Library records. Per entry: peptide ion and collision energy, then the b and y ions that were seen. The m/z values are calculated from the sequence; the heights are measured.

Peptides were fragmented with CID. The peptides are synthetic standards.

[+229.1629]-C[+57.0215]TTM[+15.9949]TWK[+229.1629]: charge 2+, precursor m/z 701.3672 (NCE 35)
> 376.276 / 100.0 y1
> 390.201 / 72.6 b1
> 491.249 / 41.2 b2
> 562.355 / 84.3 y2
> 592.296 / 52.9 b3
> 663.403 / 54.9 y3
> 739.332 / 25.5 b4
> 810.438 / 19.6 y4
> 840.379 / 35.3 b5
> 911.486 / 33.3 y5
> 1012.534 / 54.9 y6
> 1026.459 / 41.2 b6

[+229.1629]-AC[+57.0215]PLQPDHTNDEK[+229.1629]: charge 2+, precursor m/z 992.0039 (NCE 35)
> 301.207 / 4.0 b1
> 376.276 / 9.0 y1
> 461.238 / 28.0 b2
> 505.318 / 53.0 y2
> 544.265 / 2.0 y7²⁺
> 558.291 / 2.0 b3
> 592.791 / 4.0 y8²⁺
> 620.345 / 4.0 y3
> 671.375 / 22.0 b4
> 713.362 / 4.0 y10²⁺
> 734.388 / 9.0 y4
> 739.848 / 1.0 b11²⁺
> 761.889 / 5.0 y11²⁺
> 799.433 / 100.0 b5
> 804.370 / 3.0 b12²⁺
> 835.436 / 20.0 y5
> 841.904 / 12.0 y12²⁺
> 896.486 / 4.0 b6
> 972.495 / 85.0 y6
> 1011.513 / 63.0 b7
> 1087.522 / 7.0 y7
> 1148.572 / 10.0 b8
> 1184.574 / 87.0 y8
> 1312.633 / 3.0 y9
> 1363.663 / 1.0 b10
> 1478.690 / 26.0 b11
> 1522.770 / 14.0 y11
> 1607.732 / 8.0 b12
> 1682.801 / 4.0 y12

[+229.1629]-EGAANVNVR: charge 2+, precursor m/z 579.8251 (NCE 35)
> 175.119 / 20.0 y1
> 274.187 / 5.0 y2
> 301.174 / 2.0 y5²⁺
> 336.693 / 4.0 y6²⁺
> 359.213 / 38.0 b1
> 372.212 / 6.0 y7²⁺
> 388.230 / 5.0 y3
> 400.722 / 5.0 y8²⁺
> 416.234 / 11.0 b2
> 487.271 / 42.0 b3
> 558.308 / 64.0 b4
> 601.342 / 10.0 y5
> 672.351 / 100.0 b5
> 743.416 / 20.0 y7
> 771.420 / 44.0 b6
> 800.437 / 80.0 y8
> 885.463 / 68.0 b7
> 984.531 / 56.0 b8

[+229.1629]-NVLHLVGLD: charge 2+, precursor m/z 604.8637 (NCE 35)
> 247.129 / 1.0 y2
> 304.150 / 2.0 y3
> 347.216 / 42.0 b4²⁺
> 383.727 / 1.0 y7²⁺
> 403.219 / 58.0 y4
> 443.282 / 2.0 b2
> 453.292 / 35.0 b6²⁺
> 481.803 / 100.0 b7²⁺
> 516.303 / 3.0 y5
> 538.345 / 29.0 b8²⁺
> 556.366 / 15.0 b3
> 653.362 / 4.0 y6
> 693.424 / 16.0 b4
> 806.509 / 16.0 b5
> 905.577 / 4.0 b6
> 962.598 / 1.0 b7

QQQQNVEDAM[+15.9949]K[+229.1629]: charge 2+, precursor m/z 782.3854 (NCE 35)
> 257.124 / 4.3 b2
> 376.276 / 23.4 y1
> 385.183 / 4.3 b3
> 523.311 / 21.3 y2
> 590.297 / 2.1 y8²⁺
> 594.348 / 19.2 y3
> 627.284 / 4.3 b5
> 654.327 / 12.8 y9²⁺
> 709.375 / 100.0 y4
> 718.356 / 2.1 y10²⁺
> 726.353 / 8.5 b6
> 838.418 / 72.4 y5
> 855.396 / 4.3 b7
> 937.486 / 12.8 y6
> 970.422 / 2.1 b8
> 1051.529 / 12.8 y7
> 1179.588 / 4.3 y8
> 1188.495 / 2.1 b10
> 1307.646 / 4.3 y9

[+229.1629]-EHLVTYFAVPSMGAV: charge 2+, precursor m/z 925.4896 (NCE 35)
> 560.305 / 8.0 b7²⁺
> 561.270 / 52.0 y6
> 595.824 / 24.0 b8²⁺
> 645.358 / 12.0 b9²⁺
> 660.339 / 4.0 y7
> 693.885 / 100.0 b10²⁺
> 708.424 / 8.0 b4
> 737.401 / 4.0 b11²⁺
> 809.472 / 12.0 b5
> 831.432 / 8.0 b13²⁺
> 866.950 / 24.0 b14²⁺
> 972.535 / 8.0 b6
> 1119.604 / 8.0 b7
> 1190.641 / 16.0 b8
> 1289.709 / 96.0 b9

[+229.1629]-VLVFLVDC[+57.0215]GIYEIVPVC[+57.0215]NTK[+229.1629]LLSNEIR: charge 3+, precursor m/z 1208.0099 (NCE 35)
> 442.323 / 12.0 b2
> 531.289 / 2.0 y4
> 541.391 / 20.0 b3
> 601.377 / 1.0 y8²⁺
> 618.321 / 6.0 y5
> 651.901 / 4.0 y9²⁺
> 688.460 / 29.0 b4
> 708.922 / 2.0 y10²⁺
> 731.405 / 6.0 y6
> 788.938 / 9.0 y11²⁺
> 801.544 / 34.0 b5
> 838.472 / 2.0 y12²⁺
> 844.489 / 5.0 y7
> 886.998 / 57.0 y13²⁺
> 900.612 / 34.0 b6
> 936.532 / 24.0 y14²⁺
> 993.074 / 12.0 y15²⁺
> 1015.639 / 35.0 b7
> 1057.596 / 8.0 y16²⁺
> 1139.127 / 21.0 y17²⁺
> 1175.670 / 25.0 b8
> 1195.669 / 2.0 y18²⁺
> 1224.180 / 6.0 y19²⁺
> 1232.691 / 18.0 b9
> 1302.794 / 3.0 y9
> 1304.195 / 75.0 y20²⁺
> 1345.775 / 25.0 b10
> 1361.709 / 31.0 y21²⁺
> 1389.771 / 3.0 b20²⁺
> 1411.243 / 24.0 y22²⁺
> 1416.837 / 3.0 y10
> 1446.313 / 4.0 b21²⁺
> 1467.785 / 27.0 y23²⁺
> 1502.855 / 12.0 b22²⁺
> 1508.839 / 8.0 b11
> 1541.319 / 65.0 y24²⁺
> 1576.868 / 11.0 y11
> 1590.854 / 28.0 y25²⁺
> 1603.392 / 1.0 b24²⁺
> 1637.881 / 15.0 b12
> 1647.396 / 40.0 y26²⁺
> 1667.913 / 11.0 b25²⁺
> 1675.936 / 3.0 y12
> 1724.455 / 12.0 b26²⁺
> 1750.965 / 15.0 b13
> 1772.989 / 100.0 y13
> 1850.034 / 20.0 b14
> 1872.057 / 14.0 y14
> 1985.141 / 4.0 y15

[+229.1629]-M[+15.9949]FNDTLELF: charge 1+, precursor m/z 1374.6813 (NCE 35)
> 524.274 / 1.0 b2
> 638.317 / 2.0 b3
> 753.344 / 20.0 b4
> 854.392 / 10.0 b5
> 967.476 / 22.0 b6
> 998.483 / 2.0 y8
> 1096.518 / 68.0 b7
> 1209.602 / 100.0 b8

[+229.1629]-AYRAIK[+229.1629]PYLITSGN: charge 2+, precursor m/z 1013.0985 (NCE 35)
> 464.271 / 1.0 b2
> 620.372 / 3.0 b3
> 629.905 / 2.0 b7²⁺
> 691.409 / 2.0 b4
> 703.416 / 3.0 y11²⁺
> 711.437 / 31.0 b8²⁺
> 767.979 / 54.0 b9²⁺
> 781.467 / 1.0 y12²⁺
> 804.493 / 11.0 b5
> 824.521 / 100.0 b10²⁺
> 862.998 / 2.0 y13²⁺
> 864.446 / 11.0 y8
> 875.045 / 40.0 b11²⁺
> 918.561 / 18.0 b12²⁺
> 947.072 / 32.0 b13²⁺
> 1161.751 / 47.0 b6
> 1221.704 / 6.0 y9
> 1405.825 / 2.0 y11
> 1421.867 / 2.0 b8
> 1534.951 / 3.0 b9
> 1648.035 / 3.0 b10

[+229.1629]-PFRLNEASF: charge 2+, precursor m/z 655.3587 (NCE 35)
> 253.118 / 7.0 y2
> 324.155 / 1.0 y3
> 372.242 / 3.0 b4²⁺
> 418.717 / 2.0 y7²⁺
> 429.263 / 12.0 b5²⁺
> 453.198 / 2.0 y4
> 474.291 / 7.0 b2
> 492.251 / 2.0 y8²⁺
> 493.785 / 58.0 b6²⁺
> 529.303 / 42.0 b7²⁺
> 567.241 / 3.0 y5
> 572.819 / 100.0 b8²⁺
> 630.393 / 7.0 b3
> 680.325 / 1.0 y6
> 743.477 / 3.0 b4
> 836.426 / 4.0 y7
> 857.519 / 6.0 b5
> 983.495 / 3.0 y8
> 986.562 / 8.0 b6
> 1057.599 / 11.0 b7
> 1144.631 / 5.0 b8

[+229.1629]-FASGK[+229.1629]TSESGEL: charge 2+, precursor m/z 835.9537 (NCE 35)
> 377.239 / 10.0 b1
> 448.276 / 5.0 b2
> 525.821 / 7.0 b6²⁺
> 535.308 / 5.0 b3
> 569.337 / 7.0 b7²⁺
> 592.329 / 2.0 b4
> 621.273 / 2.0 y6
> 633.858 / 42.0 b8²⁺
> 677.374 / 22.0 b9²⁺
> 705.885 / 23.0 b10²⁺
> 770.406 / 100.0 b11²⁺
> 949.587 / 3.0 b5
> 1050.635 / 1.0 b6
> 1079.578 / 2.0 y8
> 1136.600 / 5.0 y9
> 1137.667 / 5.0 b7
> 1223.632 / 8.0 y10
> 1266.709 / 1.0 b8
> 1294.669 / 11.0 y11

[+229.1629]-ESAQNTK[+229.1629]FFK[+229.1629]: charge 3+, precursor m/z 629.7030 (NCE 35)
> 359.213 / 19.0 b1
> 376.276 / 31.0 y1
> 446.245 / 16.0 b2
> 514.339 / 30.0 y4²⁺
> 517.282 / 13.0 b3
> 523.344 / 36.0 y2
> 564.863 / 32.0 y5²⁺
> 609.348 / 61.0 b7²⁺
> 621.884 / 26.0 y6²⁺
> 645.341 / 13.0 b4
> 670.413 / 39.0 y3
> 682.882 / 50.0 b8²⁺
> 685.913 / 19.0 y7²⁺
> 721.432 / 27.0 y8²⁺
> 756.417 / 31.0 b9²⁺
> 759.383 / 14.0 b5
> 764.948 / 100.0 y9²⁺
> 860.431 / 11.0 b6
> 1027.670 / 8.0 y4
> 1128.718 / 1.0 y5
> 1242.761 / 2.0 y6
> 1364.757 / 2.0 b8
> 1370.820 / 1.0 y7

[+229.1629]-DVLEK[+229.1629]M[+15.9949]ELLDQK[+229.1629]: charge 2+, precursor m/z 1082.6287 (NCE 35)
> 487.790 / 25.0 y6²⁺
> 504.334 / 100.0 y2
> 619.361 / 12.5 y3
> 845.529 / 12.5 y5
> 910.534 / 62.5 y11²⁺
> 1043.650 / 12.5 b5
> 1545.896 / 12.5 b9
> 1660.923 / 75.0 b10

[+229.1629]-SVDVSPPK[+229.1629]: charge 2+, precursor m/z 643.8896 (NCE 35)
> 317.202 / 11.0 b1
> 376.276 / 25.3 y1
> 416.271 / 9.9 b2
> 473.328 / 13.2 y2
> 485.792 / 2.2 y7²⁺
> 531.298 / 100.0 b3
> 570.381 / 69.2 y3
> 657.413 / 35.2 y4
> 717.398 / 50.5 b5
> 756.482 / 48.3 y5
> 814.451 / 2.2 b6
> 871.509 / 13.2 y6
> 970.577 / 6.6 y7